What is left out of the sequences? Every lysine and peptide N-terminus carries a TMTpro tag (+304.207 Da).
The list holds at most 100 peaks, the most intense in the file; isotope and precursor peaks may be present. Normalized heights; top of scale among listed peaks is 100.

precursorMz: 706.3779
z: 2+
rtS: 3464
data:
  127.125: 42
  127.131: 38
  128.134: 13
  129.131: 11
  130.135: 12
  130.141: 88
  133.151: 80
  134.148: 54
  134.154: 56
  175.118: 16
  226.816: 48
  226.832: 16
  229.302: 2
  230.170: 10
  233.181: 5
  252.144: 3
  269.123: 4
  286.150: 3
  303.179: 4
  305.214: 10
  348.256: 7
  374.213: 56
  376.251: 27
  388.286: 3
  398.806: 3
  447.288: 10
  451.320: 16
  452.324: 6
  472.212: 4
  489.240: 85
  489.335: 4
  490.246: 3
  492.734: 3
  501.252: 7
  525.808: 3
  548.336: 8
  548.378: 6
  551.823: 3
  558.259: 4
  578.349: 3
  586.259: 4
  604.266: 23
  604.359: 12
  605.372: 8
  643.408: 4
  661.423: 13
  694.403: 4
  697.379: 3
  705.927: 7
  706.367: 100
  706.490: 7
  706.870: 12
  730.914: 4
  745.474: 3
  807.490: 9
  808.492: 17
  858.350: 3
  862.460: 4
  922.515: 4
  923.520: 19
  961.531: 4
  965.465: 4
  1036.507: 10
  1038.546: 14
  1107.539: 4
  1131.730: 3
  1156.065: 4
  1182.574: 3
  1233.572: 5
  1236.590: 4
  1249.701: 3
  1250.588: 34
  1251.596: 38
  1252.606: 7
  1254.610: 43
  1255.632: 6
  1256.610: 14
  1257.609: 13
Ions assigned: 175.118 -> y1 +R | 303.179 -> y2 +Q | 374.213 -> y3 +A | 489.240 -> y4 +D | 604.266 -> y5 +N[Deamidated] | 965.465 -> y8 +TLF | 1036.507 -> y9 +A | 376.251 -> b1 +A | 447.288 -> b2 +A | 548.336 -> b3 +T | 661.423 -> b4 +L | 808.492 -> b5 +F | 923.520 -> b6 +N[Deamidated] | 1038.546 -> b7 +D | 286.150 -> y2-17 | 472.212 -> y4-17 | 586.259 -> y5-18 | 643.408 -> b4-18 | 348.256 -> a1 | 697.379 -> p-18^2 | 305.214 -> tag ion | 127.125 -> tag reporter | 127.131 -> tag reporter | 128.134 -> tag reporter | 129.131 -> tag reporter | 130.135 -> tag reporter | 130.141 -> tag reporter | 133.151 -> tag reporter | 134.148 -> tag reporter | 134.154 -> tag reporter | 490.246 -> y4 isotope
Best candidate: AATLFN[Deamidated]DAQR - 99%
PTMs: deamidation on N6; Chemical formula: C55[13C]7H99N15[15N]2O20; Calculated mass: 1410.7428 Da; Precursor mass error: -1.1 ppm; Intensity explained: 59%; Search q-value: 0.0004; Order not shown by the fragments: none

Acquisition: The enzyme used for digestion was trypsin. Acquisition was done on Orbitrap Fusion Lumos.